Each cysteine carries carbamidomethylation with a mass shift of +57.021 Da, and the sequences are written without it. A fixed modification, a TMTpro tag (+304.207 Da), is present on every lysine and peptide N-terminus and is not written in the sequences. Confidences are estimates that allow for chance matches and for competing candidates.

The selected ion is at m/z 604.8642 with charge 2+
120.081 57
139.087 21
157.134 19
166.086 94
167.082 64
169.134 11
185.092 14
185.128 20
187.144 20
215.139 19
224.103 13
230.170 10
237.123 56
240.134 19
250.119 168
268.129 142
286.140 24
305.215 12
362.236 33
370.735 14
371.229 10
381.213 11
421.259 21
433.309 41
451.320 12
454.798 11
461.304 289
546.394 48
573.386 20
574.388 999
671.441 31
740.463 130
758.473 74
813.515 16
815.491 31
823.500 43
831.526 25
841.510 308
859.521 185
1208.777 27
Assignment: GVIPSTLAF
Reliability: 99%
Modifications: only the fixed ones; Share of listed intensity explained: 85%; Cleavages seen: 8 of 8; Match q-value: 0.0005; Protein: Sigma non-opioid intracellular receptor 1 (Sigmar1, Q9R0C9); Residues: 176-184; Organism: Rattus norvegicus; Neutral mass: 1207.714 Da
Fragment assignments:
mz,ion
120.08,Imm-F
157.13,internal-LA-CO
166.09,y1
167.08,internal-PS-H2O
185.09,internal-PS
185.13,internal-LA
187.14,internal-TL-CO
215.14,internal-TL
237.12,y2
268.13,internal-PST-H2O
286.14,internal-PST
305.22,tag ion
362.24,b1
433.31,a2
461.30,b2
546.39,a3
574.39,b3
671.44,b4
740.46,b5-H2O
758.47,b5
831.53,a6
841.51,b6-H2O
859.52,b6

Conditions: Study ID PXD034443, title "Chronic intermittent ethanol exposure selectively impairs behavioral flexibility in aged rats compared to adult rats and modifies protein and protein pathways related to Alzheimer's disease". This one is from Rattus norvegicus. Sample details: material: hippocampus; time: young adult (8 weeks old at start); tmt mix: ethanol gavage and water gavage rats; fraction: 11. Peptides were produced with trypsin as the protease. Instrument for these spectra: Q Exactive HF.